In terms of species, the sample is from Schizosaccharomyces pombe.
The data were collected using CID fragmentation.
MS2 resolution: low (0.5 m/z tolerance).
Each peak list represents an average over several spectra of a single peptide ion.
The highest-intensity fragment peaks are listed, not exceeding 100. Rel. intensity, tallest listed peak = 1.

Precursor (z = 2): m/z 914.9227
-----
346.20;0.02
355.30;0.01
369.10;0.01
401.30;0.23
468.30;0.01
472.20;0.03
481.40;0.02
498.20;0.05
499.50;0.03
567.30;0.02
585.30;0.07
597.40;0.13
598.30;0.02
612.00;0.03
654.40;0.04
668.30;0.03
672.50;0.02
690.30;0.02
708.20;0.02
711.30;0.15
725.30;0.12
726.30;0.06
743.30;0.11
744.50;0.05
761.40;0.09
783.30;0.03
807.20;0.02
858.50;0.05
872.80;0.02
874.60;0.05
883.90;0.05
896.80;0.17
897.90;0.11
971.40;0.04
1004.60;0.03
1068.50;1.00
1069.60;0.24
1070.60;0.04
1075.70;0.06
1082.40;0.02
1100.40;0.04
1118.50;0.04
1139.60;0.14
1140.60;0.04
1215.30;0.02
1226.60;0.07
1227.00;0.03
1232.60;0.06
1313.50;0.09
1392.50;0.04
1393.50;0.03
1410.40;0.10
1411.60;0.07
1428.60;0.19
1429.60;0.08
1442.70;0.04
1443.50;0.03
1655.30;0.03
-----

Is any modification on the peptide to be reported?
Reportable modification: yes; oxidation on M10.

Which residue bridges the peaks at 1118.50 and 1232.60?
That is a gap of 114.10, so it matches asparagine (N) (residue mass 114.04).

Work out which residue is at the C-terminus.
Arginine, symbol R.

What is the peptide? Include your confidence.
EQEESSAPLM(+15.99)NPVPER (confidence 99%)

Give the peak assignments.
369.10	b3-H2O
401.30	y3
498.20	b4-H2O
585.30	b5-H2O
597.40	y5
598.30	y5+i
690.30	b6
711.30	y6
743.30	b7-H2O
761.40	b7
1068.50	y9
1069.60	y9+i
1100.40	b10-H2O
1118.50	b10
1139.60	y10
1140.60	y10+i
1226.60	y11
1232.60	b11
1313.50	y12
1428.60	b13
1429.60	b13+i
1442.70	y13
1443.50	y13+i

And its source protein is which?
Carboxypeptidase Y (cpy1, O13849), residues 50 to 65.

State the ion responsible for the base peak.
m/z 1068.50 is due to y9, that is, the last 9 residues (PLMNPVPER), charge 1+.